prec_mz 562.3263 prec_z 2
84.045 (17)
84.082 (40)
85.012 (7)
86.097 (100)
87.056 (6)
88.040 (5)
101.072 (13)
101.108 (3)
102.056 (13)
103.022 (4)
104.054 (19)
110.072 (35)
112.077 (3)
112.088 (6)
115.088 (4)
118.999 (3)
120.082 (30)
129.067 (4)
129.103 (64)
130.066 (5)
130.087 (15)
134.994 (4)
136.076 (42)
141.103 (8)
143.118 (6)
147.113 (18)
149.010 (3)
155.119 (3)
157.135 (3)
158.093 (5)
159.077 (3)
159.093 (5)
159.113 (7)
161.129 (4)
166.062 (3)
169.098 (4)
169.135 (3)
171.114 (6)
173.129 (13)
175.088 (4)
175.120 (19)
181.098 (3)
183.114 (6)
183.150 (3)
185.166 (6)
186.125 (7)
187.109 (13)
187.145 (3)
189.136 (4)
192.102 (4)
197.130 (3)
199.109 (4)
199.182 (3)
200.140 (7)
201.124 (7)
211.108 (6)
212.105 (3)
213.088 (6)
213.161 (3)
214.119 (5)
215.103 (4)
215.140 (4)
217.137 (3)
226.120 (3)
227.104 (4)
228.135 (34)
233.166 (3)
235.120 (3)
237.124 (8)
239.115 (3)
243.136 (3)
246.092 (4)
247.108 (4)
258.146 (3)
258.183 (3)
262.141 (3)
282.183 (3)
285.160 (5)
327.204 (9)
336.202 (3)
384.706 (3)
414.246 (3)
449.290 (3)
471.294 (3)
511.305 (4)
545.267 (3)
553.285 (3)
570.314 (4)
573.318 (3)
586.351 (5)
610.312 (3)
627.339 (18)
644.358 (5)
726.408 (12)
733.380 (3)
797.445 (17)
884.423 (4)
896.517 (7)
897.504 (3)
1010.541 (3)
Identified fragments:
y1 +R[Methyl] 189.14
y2 +F 336.20
y4 +PH 570.31
y5 +G 627.34
y6 +V 726.41
y7 +A 797.45
y8 +V 896.52
b2 +IN 228.14
b3 +V 327.20
y4-NH3 553.29
y5-NH3 610.31
b2-NH3 211.11
a2 200.14
int. NVA 285.16
Imm-L/I 86.10
Imm-N 87.06
Imm-H 110.07
Imm-F 120.08
Potential peptides:
#1 INVAVGPHFR[Methyl]	50%
#2 something unlisted	50%
Neutral mass: 1122.638 Da

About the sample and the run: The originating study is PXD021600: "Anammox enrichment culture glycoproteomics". Species listed for the study: Candidatus Kuenenia stuttgartensis and Candidatus Brocadia sapporoensis. The study characterises the surface-layer protein glycosylation of anammox bacteria, mainly Ca. Kuenenia stuttgartiensis, using a new untargeted glycoproteomics approach that bins glycan masses from high-resolution shotgun proteomics data. Enrichment culture biomass and a gel-isolated putative surface-layer protein of Ca. Brocadia sapporoensis were analysed. The digesting enzyme was trypsin. The peptide ions were fragmented by HCD; the mass spectrometer was Q Exactive.